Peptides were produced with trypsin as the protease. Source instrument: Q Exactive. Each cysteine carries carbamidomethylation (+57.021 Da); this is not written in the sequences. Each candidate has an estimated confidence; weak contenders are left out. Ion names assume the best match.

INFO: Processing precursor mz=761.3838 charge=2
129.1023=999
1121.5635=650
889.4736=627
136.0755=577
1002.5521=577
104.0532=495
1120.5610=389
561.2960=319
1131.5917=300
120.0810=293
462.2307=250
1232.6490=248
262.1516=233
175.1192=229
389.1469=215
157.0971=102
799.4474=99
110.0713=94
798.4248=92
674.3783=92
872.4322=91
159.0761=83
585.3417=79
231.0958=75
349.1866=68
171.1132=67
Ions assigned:
| m/z | ion |
|---|---|
| 104.0532 | imm. M |
| 159.0761 | b2 |
| 171.1132 | int VA |
| 175.1192 | y1 |
| 231.0958 | int TE |
| 262.1516 | y2 |
| 462.2307 | y4 |
| 561.2960 | y5 |
| 674.3783 | y6 |
| 889.4736 | y8 |
| 1002.5521 | y9 |
| 1232.6490 | y11 |
Best match: SAMTELQSLVAESR
Match confidence: 0.99
Mods: none | Monoisotopic mass: 1520.7505 Da | Error: +1.7 ppm | Intensity explained: 45% | Cleavages seen: 9 of 13 | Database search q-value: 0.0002 | Stretches of unproven order: S1-A2, T4-E5, Q7-S8, A11-E12